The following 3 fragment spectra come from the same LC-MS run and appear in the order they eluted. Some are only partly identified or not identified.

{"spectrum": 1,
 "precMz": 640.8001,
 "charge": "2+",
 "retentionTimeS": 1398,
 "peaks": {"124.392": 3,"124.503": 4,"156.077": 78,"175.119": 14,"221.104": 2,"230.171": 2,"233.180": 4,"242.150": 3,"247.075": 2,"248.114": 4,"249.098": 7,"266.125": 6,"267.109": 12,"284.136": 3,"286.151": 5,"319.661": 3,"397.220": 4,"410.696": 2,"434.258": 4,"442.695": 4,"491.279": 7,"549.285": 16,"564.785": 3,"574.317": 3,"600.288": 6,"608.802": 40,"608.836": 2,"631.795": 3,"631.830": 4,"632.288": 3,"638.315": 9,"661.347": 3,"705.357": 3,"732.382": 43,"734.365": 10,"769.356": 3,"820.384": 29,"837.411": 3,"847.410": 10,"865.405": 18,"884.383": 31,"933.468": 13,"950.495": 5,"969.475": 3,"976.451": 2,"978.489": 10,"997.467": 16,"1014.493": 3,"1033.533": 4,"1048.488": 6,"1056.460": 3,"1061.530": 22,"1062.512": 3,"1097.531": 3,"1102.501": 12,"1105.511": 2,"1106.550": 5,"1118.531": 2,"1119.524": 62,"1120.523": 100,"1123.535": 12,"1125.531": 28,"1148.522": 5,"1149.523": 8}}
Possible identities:
  [+304.2071]-GEM[+15.9949]MDLQH (confidence 99%)
Fragment matches: y1 = 156.077, p-CH4SO++ = 608.802, b5 = 884.383, b5-CH4SO = 820.384, b7 = 1125.531, b7-CH4SO = 1061.530, b6 = 997.467, b6-CH4SO = 933.468, y2-NH3 = 267.109, b3 = 638.315, b2 = 491.279, y2-H2O = 266.125, y3 = 397.220, y4-NH3++ = 248.114, p-NH3++ = 632.288, y2 = 284.136, a7 = 1097.531, b4 = 769.356, p-H2O++ = 631.795, a6 = 969.475, b3-CH4SO = 574.317, b4-CH4SO = 705.357

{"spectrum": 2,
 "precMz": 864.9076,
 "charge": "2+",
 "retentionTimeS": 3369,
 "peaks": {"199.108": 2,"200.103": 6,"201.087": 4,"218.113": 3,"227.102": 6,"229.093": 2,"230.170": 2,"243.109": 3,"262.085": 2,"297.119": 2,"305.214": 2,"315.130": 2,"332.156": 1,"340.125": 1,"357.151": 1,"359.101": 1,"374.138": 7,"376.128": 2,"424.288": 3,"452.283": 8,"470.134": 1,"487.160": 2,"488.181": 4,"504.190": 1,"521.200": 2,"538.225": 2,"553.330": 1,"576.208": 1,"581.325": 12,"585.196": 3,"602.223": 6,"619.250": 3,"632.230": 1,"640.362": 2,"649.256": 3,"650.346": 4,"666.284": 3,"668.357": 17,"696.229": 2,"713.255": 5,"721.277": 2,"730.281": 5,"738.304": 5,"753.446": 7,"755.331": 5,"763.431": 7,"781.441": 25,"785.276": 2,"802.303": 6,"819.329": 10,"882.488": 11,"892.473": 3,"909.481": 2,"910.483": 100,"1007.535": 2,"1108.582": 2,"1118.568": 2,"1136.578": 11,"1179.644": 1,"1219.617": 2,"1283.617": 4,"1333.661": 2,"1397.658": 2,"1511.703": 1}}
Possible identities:
  [+304.2071]-FESLEPEM[+15.9949]NNQA (confidence 99%)
Fragment matches: b5 = 910.483, b4 = 781.441, b3 = 668.357, b2 = 581.325, b7 = 1136.578, a5 = 882.488, y7 = 819.329, b1 = 452.283, a4 = 753.446, PEM[+15.9949] internal = 374.138, b4-H2O = 763.431, y7-NH3 = 802.303, PEM[+15.9949]NN internal = 602.223, EP internal = 227.102, y2-H2O = 200.103, PEM[+15.9949]NNQ internal = 730.281, y7-CH4SO = 755.331, y2-NH3 = 201.087, PEM[+15.9949]N internal = 488.181, b3-H2O = 650.346, b8 = 1283.617, y2 = 218.113, b5-H2O = 892.473, NQ internal = 243.109, a1 = 424.288, M[+15.9949]N internal = 262.085, b9 = 1397.658, b8-CH4SO = 1219.617, M[+15.9949]NN internal = 376.128, a7 = 1108.582, b7-H2O = 1118.568, NN internal = 229.093, EP-CO internal = 199.108, a3 = 640.362, intact tag = 305.214, y3-NH3 = 315.130, b6 = 1007.535, b9-CH4SO = 1333.661, b10 = 1511.703, a2 = 553.330, NNQ internal = 357.151, y5-NH3 = 576.208, M[+15.9949]NNQ internal = 504.190, y3 = 332.156

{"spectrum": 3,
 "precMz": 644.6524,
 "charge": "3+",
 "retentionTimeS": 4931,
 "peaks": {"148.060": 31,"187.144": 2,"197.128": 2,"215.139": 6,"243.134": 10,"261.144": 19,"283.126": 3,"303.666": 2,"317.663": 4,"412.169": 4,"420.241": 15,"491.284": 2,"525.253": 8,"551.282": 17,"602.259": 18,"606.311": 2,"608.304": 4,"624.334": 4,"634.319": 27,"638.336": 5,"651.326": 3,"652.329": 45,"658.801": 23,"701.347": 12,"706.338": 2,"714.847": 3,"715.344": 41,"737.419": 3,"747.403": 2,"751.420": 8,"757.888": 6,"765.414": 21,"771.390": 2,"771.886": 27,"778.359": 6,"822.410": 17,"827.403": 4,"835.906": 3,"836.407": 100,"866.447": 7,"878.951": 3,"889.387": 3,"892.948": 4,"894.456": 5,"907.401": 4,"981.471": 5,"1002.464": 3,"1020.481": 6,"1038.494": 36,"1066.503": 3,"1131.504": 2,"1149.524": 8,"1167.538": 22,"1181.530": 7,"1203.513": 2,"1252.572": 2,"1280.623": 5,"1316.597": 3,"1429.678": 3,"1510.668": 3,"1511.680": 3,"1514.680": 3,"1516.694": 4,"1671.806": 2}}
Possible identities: unassigned

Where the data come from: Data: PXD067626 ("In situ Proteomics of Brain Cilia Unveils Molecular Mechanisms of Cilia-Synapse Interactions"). Species: Mus musculus. The peptides come from proteins digested with trypsin. Fragmentation = HCD.